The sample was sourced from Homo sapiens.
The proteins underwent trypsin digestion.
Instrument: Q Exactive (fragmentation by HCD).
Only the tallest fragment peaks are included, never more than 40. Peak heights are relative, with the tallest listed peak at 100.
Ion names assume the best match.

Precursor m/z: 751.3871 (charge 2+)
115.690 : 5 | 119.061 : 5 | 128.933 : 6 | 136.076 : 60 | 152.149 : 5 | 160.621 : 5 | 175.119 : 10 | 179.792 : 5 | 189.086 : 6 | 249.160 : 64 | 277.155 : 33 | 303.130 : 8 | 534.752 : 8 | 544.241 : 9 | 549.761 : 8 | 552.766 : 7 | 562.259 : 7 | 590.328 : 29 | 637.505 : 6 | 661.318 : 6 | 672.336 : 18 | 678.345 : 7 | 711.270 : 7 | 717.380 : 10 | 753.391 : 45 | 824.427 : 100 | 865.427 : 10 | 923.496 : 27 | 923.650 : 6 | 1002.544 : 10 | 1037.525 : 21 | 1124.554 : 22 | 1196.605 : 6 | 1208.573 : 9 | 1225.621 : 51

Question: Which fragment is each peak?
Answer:
136.076: Imm-Y
175.119: y1
189.086: TS internal
249.160: a2
277.155: b2
303.130: TSN internal
562.259: b5-NH3
590.328: y6
661.318: b6-NH3
678.345: b6
753.391: y7
824.427: y8
923.496: y9
1037.525: y10
1225.621: y12

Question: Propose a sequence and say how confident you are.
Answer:
  YLTSNVAYGSTGIR - 0.99

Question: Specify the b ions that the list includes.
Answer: b2 and b6.